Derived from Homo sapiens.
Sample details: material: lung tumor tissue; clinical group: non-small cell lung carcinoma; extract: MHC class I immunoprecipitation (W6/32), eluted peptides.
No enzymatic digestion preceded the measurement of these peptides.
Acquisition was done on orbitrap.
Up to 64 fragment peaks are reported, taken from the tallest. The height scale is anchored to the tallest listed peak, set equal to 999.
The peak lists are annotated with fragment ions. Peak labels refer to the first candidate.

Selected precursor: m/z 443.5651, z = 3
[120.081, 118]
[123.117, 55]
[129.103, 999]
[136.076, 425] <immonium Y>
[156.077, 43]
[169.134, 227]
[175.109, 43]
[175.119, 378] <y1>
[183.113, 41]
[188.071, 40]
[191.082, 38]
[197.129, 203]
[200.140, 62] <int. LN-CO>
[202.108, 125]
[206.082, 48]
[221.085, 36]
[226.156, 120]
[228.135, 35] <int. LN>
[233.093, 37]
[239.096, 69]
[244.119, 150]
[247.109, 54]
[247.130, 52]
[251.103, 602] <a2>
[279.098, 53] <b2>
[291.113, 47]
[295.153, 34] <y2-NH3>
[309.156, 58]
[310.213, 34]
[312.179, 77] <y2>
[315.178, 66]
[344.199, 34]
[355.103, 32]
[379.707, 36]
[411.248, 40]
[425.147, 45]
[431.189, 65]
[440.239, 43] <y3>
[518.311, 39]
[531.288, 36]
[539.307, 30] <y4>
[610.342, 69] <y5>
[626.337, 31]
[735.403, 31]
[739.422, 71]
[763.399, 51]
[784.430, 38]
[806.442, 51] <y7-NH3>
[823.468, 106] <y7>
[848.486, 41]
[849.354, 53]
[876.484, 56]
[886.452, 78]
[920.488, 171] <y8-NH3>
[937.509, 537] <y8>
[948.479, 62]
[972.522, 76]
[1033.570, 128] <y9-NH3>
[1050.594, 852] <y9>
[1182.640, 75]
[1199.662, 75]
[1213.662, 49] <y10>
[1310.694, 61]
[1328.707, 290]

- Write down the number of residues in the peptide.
  Peptide length = 11 residues.

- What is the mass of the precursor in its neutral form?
  1327.673 Da; that is (m/z − 1.00728) times 3.

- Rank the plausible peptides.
  DYLNGRAVQHR
Match probability: 99%

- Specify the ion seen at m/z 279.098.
  The signal at m/z 279.098 corresponds to b2, namely the first 2 residues (DY), charge 1+.

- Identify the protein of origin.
  Gelsolin (GSN, P06396), residues 137 to 147; number of other genes with the same peptide: 1.

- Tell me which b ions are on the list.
  b2.